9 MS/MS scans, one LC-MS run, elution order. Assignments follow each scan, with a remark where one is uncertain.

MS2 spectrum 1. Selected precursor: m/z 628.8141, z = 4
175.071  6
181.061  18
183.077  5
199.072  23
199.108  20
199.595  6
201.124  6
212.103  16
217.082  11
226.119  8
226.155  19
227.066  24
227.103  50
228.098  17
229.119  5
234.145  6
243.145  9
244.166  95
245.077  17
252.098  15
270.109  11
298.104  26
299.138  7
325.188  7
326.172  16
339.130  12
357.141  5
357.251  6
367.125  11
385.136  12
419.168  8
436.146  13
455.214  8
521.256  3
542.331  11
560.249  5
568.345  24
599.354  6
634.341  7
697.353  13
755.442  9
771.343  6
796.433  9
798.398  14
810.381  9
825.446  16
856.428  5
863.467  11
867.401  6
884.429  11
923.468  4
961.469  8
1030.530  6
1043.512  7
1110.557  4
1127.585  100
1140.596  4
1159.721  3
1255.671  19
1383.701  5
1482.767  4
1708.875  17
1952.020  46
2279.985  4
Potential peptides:
  EDASSAPEVENKKPSFNNPNIPK (0.90)
Neutral mass: 2511.227 Da | Order not shown by the fragments: E1-D2, A3-A6, P7-E8, V9-K12, S15-F16, P19-N20, P22-K23
Annotation: int(SS) (175.071) | int(PE-CO) (199.108) | int(EV-CO) (201.124) | int(NP) (212.103) | a2 (217.082) | y2-H2O (226.155) | b2-H2O (227.066) | int(PE) (227.103) | int(EV) (229.119) | int(NK) (243.145) | y2 (244.166) | b2 (245.077) | b3-H2O (298.104) | int(PNI) (325.188) | int(PEV) (326.172) | y3 (357.251) | b4-H2O (385.136) | int(PEVE) (455.214) | int(PSFNN) (560.249) | y5 (568.345) | int(PEVENK) (697.353) | y7 (796.433) | y15++ (863.467) | y9 (1030.530) | y10-NH3 (1110.557) | y10 (1127.585) | y11 (1255.671) | y17 (1952.020)

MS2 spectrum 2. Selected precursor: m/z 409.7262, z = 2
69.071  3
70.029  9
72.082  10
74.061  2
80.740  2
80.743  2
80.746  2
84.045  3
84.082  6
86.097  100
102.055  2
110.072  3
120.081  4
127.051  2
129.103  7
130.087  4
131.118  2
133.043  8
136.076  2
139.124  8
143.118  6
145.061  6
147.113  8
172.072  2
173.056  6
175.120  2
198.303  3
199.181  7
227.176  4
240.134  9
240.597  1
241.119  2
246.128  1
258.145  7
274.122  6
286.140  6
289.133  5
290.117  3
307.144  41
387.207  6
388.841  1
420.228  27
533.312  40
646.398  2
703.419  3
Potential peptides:
  N[+0.9840]GILLC[+57.0215]K (0.99)
Neutral mass: 817.438 Da | Order not shown by the fragments: none
Annotation: K-NH3 immonium (84.082) | L/I immonium (86.097) | y1-H2O (129.103) | y1-NH3 (130.087) | C(cam) immonium (133.043) | a2 (145.061) | y1 (147.113) | b2 (173.056) | int(IL-CO) (199.181) | int(IL) (227.176) | int(LC[+57.0215]-CO) (246.128) | a3 (258.145) | int(LC[+57.0215]) (274.122) | b3 (286.140) | y2-H2O (289.133) | y2-NH3 (290.117) | y2 (307.144) | int(LLC[+57.0215]) (387.207) | y3 (420.228) | y4 (533.312) | y5 (646.398) | y6 (703.419)

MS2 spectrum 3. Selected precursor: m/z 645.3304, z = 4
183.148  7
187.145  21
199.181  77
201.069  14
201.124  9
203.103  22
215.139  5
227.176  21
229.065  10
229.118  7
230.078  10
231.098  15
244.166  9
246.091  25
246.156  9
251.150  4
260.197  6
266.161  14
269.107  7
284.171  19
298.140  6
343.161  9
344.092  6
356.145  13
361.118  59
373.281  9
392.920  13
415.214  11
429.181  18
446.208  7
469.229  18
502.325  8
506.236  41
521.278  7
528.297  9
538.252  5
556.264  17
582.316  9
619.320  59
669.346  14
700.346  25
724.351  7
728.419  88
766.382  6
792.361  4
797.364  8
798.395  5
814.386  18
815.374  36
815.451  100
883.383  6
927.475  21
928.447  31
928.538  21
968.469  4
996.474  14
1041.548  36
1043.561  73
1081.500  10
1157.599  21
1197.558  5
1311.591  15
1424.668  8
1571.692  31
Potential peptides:
  LITESSNIHNISNNIIN[+0.9840]GDIMHK (0.80)
  other (0.20)
Neutral mass: 2577.292 Da
Annotation: a2 (199.181) | b2 (227.176) | y2-H2O (266.161) | y2 (284.171) | y3 (415.214) | y9++ (521.278) | y4 (528.297) | y6 (700.346) | y7-H2O (797.364) | y7 (815.374) | y8 (928.447) | y9 (1041.548)

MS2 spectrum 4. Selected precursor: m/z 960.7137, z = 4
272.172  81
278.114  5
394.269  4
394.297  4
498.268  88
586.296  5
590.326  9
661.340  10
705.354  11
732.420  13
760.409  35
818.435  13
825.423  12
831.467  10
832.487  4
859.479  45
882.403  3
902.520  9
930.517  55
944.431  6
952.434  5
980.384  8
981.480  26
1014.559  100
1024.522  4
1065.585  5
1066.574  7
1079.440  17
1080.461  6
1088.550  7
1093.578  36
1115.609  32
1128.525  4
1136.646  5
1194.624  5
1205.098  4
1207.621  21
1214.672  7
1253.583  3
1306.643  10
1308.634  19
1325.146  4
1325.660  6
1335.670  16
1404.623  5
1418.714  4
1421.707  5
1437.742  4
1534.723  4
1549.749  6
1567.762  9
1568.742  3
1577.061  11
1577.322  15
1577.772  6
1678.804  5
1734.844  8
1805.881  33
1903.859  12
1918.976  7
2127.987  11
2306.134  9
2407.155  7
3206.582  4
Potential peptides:
  KRDFNVVAYNQTMQQIAASNRPIDVNSNS[+79.9663]PEPR (0.90)
  KRDFNVVAYNQTMQQIAASNRPIDVNS[+79.9663]NSPEPR (0.05)
Positional isomers that this scan does not fully resolve.
Neutral mass: 3838.826 Da | Order not shown by the fragments: K1-N5, T12-M13, Q14-I16, A17-R21, P22-D24, N26-S29, P30-E31, P32-R33
Annotation, taking the likeliest candidate: y2 (272.172) | int(YN) (278.114) | y4 (498.268) | b5 (661.340) | b6 (760.409) | b7 (859.479) | y8-H3PO4 (882.403) | a8 (902.520) | b8 (930.517) | y17++ (952.434) | y8 (980.384) | y9-H3PO4 (981.480) | a9 (1065.585) | y9 (1079.440) | b9 (1093.578) | y20-NH3++ (1128.525) | b10 (1207.621) | y12-H3PO4 (1306.643) | y24-H3PO4++ (1325.146) | b11 (1335.670) | y12 (1404.623) | b12-H2O (1418.714) | b25-H2O++ (1421.707) | b13-H2O (1549.749) | b13 (1567.762) | b14-NH3 (1678.804) | y16-H3PO4 (1734.844) | b15-H2O (1805.881) | y17 (1903.859) | b16-H2O (1918.976) | y19-NH3 (2127.987) | y21-H3PO4 (2306.134) | y22-H3PO4 (2407.155)

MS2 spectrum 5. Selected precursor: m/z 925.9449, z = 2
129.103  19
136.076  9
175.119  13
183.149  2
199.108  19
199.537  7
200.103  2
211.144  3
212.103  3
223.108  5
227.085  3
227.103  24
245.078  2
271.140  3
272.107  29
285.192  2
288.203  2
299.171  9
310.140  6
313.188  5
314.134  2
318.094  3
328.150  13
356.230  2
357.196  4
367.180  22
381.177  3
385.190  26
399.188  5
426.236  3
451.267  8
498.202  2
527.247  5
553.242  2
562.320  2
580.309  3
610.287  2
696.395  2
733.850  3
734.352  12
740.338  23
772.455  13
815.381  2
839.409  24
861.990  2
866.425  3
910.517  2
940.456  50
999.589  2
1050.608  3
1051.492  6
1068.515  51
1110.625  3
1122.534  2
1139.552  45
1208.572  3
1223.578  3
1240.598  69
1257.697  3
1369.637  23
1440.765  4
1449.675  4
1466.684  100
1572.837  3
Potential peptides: no peptide assigned
Neutral mass: 1849.875 Da

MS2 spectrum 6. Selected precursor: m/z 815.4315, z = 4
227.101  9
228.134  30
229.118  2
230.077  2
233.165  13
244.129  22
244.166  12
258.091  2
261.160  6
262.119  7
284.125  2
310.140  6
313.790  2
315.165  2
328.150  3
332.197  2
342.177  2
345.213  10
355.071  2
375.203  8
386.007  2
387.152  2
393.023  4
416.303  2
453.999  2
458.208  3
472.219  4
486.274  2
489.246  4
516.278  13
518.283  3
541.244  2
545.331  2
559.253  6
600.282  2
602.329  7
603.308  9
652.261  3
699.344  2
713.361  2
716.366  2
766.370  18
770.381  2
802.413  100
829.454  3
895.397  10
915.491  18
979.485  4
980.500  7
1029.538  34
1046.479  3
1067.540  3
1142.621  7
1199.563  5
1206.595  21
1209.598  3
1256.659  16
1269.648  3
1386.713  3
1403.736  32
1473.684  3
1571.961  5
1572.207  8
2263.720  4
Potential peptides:
  FIPFKGHEDKIPISIDNVPETIYSPSNAK selected as M+2 (0.90)
Neutral mass: 3257.697 Da (M+2 peak) | Order not shown by the fragments: F1-I2, P3-K10, I11-V18, P19-E20, T21-I22, P25-K29
Annotation: a2 (233.165) | b2 (261.160) | int(PET-H2O) (310.140) | y3-NH3 (315.165) | int(PET) (328.150) | y5 (516.278) | y6 (603.308) | y7 (766.370) | y9 (980.500) | y19++ (1029.538) | y11 (1206.595)

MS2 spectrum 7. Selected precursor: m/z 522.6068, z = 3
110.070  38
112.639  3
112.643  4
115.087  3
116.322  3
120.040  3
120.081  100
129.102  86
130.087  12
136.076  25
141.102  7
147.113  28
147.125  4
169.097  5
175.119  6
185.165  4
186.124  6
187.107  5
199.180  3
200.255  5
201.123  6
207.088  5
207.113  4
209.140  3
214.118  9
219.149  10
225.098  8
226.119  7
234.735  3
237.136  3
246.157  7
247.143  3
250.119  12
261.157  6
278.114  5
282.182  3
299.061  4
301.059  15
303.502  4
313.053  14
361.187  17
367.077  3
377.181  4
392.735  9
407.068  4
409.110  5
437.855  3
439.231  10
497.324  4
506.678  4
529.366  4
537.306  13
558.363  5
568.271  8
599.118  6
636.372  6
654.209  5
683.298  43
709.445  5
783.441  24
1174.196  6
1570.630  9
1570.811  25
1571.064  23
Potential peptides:
  HSTLEDVFVNYIK selected as M+1 (0.99)
Neutral mass: 1564.799 Da (M+1 peak) | Order not shown by the fragments: H1-S2, T3-L4, N10-I12
Annotation: H immonium (110.070) | F immonium (120.081) | y1-H2O (129.102) | y1-NH3 (130.087) | Y immonium (136.076) | y1 (147.113) | int(VN-CO) (186.124) | b2-H2O (207.088) | int(VN) (214.118) | int(VF-CO) (219.149) | b2 (225.098) | int(VF) (247.143) | int(NY-CO) (250.119) | int(NY) (278.114) | int(FVN) (361.187) | int(VNY) (377.181) | b4 (439.231) | y4 (537.306) | b5 (568.271) | y5 (636.372) | b6 (683.298) | y6 (783.441)

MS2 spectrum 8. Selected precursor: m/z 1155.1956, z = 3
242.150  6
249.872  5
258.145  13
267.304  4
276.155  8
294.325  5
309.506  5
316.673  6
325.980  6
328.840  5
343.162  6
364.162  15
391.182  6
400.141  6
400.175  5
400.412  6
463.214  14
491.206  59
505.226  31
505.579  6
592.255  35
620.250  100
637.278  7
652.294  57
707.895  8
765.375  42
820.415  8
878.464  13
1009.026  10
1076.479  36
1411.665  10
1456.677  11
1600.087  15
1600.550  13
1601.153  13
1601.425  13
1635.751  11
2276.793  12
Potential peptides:
  C[+39.9949]IPHEPPVYHVGSPIC[+57.0215]GGSDQEWIIFNDEK (0.35)
  other (0.65)
Neutral mass: 3462.565 Da
Annotation: y2-H2O (258.145) | y2 (276.155) | int(PHE) (364.162) | y3 (391.182) | a4 (463.214) | b4 (491.206) | y4 (505.226) | a5 (592.255) | b5 (620.250) | y5 (652.294) | y6 (765.375) | y7 (878.464) | b9 (1076.479) | b13 (1456.677)

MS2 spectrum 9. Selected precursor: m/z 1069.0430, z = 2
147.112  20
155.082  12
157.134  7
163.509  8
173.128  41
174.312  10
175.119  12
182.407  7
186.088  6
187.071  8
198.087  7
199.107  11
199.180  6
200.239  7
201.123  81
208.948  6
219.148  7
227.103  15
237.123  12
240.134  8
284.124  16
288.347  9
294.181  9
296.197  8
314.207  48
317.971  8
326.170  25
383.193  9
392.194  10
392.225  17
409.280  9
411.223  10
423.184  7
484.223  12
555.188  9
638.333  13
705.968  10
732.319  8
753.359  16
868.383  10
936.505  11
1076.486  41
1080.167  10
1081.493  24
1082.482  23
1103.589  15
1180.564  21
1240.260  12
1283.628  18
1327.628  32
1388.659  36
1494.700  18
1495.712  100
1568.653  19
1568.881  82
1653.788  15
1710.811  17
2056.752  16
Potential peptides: unidentified
Neutral mass: 2136.071 Da

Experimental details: Organism of origin: Schistosoma mansoni. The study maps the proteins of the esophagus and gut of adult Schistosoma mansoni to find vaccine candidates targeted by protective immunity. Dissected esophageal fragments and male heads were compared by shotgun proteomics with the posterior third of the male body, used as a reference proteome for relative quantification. Adult worms perfused from mice at 45 days, fixed in RNAlater, microdissected; sonicated, RapiGest denaturation, reduction/alkylation, trypsin digestion; nano-LC-MS/MS DDA on Q Exactive HF, Orbitrap Fusion (CID/HCD) or Q Exactive (geLC). Proteins were digested with trypsin.